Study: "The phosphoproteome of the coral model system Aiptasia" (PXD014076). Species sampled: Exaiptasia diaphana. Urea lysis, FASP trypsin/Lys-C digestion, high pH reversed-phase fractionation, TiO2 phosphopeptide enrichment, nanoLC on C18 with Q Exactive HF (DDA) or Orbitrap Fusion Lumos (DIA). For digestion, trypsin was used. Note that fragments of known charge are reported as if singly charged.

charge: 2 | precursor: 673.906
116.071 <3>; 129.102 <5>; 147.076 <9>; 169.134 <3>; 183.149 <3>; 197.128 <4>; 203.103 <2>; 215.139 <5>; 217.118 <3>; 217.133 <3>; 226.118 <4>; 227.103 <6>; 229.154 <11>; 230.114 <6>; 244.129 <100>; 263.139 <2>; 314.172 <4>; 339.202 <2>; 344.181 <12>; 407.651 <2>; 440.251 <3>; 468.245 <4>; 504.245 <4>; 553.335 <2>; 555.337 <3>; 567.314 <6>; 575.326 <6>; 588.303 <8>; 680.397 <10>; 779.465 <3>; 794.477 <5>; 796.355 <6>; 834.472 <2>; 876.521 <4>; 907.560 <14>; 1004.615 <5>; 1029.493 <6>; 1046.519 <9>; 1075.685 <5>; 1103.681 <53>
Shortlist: unassigned